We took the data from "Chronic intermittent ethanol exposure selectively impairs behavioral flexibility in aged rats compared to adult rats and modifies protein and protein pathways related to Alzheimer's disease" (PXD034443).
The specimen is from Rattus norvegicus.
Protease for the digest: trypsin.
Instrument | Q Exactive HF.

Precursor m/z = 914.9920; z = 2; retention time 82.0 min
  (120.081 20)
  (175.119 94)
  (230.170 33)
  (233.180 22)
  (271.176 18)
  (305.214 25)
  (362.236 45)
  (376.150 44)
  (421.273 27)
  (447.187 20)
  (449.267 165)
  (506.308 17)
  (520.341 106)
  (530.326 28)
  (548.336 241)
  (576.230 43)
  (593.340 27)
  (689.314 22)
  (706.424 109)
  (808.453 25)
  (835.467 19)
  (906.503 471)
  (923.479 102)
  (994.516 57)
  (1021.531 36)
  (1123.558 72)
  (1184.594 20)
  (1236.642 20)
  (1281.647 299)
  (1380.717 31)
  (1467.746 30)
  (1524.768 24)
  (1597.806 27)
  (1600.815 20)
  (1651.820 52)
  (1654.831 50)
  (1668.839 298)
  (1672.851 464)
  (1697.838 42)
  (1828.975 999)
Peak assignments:
175.12	y1
506.31	y4
593.34	y5
706.42	y6
835.47	y7
906.50	y8
1021.53	y9
1184.59	y10
1281.65	y11
1380.72	y12
1467.75	y13
362.24	b1
449.27	b2
548.34	b3
808.45	b5
923.48	b6
994.52	b7
1123.56	b8
1236.64	b9
271.18	y2-NH3
530.33	b3-H2O
421.27	a2
520.34	a3
1828.98	p
376.15	internal PYD
447.19	internal PYDA
576.23	internal PYDAE
689.31	internal PYDAEL
120.08	Imm-F
305.21	whole tag
Potential peptides:
1. (tmtpro)-GSVPYDAELSFALR 99%
Modified residues: a TMTpro tag on the N-terminus; Molecular formula: C77[13C]7H130N18[15N]2O25; Calculated monoisotopic mass: 1827.9692 Da; Explained intensity: 76%; Bonds covered: 11 of 13; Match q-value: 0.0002; Protein: Alpha-1-syntrophin (Snta1, A0A8J8Y1B9); Protein positions: 350-363; Taxon: Rattus norvegicus; Order not fixed by the main ion series: F11-L13